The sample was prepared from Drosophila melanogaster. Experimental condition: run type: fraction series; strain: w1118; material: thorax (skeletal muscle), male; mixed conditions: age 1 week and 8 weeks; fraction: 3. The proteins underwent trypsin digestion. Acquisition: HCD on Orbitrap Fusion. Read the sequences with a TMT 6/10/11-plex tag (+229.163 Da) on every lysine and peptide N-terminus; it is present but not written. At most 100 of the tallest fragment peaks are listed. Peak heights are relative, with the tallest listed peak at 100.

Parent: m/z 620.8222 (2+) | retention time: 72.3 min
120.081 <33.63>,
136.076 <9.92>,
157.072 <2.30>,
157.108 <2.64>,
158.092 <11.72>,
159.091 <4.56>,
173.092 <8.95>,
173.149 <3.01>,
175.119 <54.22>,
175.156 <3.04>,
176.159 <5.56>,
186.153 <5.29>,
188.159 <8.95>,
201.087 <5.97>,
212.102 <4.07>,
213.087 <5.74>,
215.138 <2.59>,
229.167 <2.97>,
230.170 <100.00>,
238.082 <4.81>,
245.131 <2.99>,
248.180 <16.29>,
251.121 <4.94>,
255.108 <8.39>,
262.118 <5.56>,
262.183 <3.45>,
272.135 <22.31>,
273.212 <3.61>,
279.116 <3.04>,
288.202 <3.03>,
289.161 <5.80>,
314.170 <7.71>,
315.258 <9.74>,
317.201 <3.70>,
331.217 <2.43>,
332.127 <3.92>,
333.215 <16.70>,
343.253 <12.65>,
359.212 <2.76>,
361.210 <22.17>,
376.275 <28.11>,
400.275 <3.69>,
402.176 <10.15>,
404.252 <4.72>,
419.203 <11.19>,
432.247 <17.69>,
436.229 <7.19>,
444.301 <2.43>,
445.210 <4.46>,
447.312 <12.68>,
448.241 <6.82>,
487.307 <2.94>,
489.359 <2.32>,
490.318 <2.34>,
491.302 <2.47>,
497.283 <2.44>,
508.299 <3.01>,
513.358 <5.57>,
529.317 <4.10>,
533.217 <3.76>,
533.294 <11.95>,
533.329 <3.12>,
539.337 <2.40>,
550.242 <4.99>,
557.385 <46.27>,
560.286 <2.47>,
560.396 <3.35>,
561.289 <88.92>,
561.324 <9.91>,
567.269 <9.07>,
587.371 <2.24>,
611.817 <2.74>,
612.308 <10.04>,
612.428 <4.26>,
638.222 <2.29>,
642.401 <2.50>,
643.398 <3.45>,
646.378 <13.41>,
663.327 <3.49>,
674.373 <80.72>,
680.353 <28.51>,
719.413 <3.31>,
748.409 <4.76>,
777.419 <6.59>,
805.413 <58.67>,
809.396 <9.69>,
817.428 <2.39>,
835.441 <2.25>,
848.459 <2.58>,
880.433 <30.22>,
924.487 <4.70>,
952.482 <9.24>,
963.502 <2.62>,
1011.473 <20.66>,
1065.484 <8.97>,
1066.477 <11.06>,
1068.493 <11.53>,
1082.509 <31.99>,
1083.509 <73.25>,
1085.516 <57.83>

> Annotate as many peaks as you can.
175.119	y1 +R
289.161	y2 +N
436.229	y3 +F
567.269	y4 +M
680.353	y5 +I
809.396	y6 +E
880.433	y7 +A
361.210	b1 +M
432.247	b2 +A
561.289	b3 +E
674.373	b4 +I
805.413	b5 +M
952.482	b6 +F
157.108	y1-H2O
158.092	y1-NH3
272.135	y2-NH3
419.203	y3-NH3
550.242	y4-NH3
663.327	y5-NH3
333.215	a1
404.252	a2
533.294	a3
646.378	a4
777.419	a5
924.487	a6
611.817	prec-H2O++
612.308	prec-NH3++
173.092	internal AE-CO
201.087	internal AE
245.131	internal IM
251.121	internal MF-CO
262.118	internal FN
279.116	internal MF
314.170	internal AEI
445.210	internal AEIM
120.081	immonium F
230.170	whole tag

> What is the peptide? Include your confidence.
MAEIMFNR, very strong